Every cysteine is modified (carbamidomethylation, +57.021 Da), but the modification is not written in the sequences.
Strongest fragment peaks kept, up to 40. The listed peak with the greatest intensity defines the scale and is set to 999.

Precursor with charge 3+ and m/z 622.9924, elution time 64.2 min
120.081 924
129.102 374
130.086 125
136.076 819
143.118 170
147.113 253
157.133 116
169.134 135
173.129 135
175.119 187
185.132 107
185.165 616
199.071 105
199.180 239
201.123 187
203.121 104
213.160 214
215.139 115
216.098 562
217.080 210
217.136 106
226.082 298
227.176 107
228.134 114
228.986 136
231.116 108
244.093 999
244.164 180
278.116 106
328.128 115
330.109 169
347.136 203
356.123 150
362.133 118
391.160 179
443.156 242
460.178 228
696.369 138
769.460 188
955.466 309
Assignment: LVSEIADALMQSDLHPK
Match confidence: highly likely
Lower-ranked matches: nothing close
Mods: none | Calculated mass: 1865.9557 Da | Precursor mass error: -0.2 ppm | Bond coverage: 5 of 16 | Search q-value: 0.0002 | Order not fixed by the main ion series: L1-V2, S3-L9, M10-Q11, S12-H15
Peaks accounted for: 129.102 is y1-H2O+, 130.086 is y1-NH3+, 147.113 is y1+, 185.165 is a2+, 213.160 is b2+, 244.164 is y2+, 696.369 is y6+, 955.466 is y8+

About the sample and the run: The sample: organism: Metallosphaera javensis; material: whole cells; treatment: none (host monoculture). Cleaved with trypsin. The measurements used Orbitrap Exploris 480 as the mass spectrometer and HCD for fragmentation.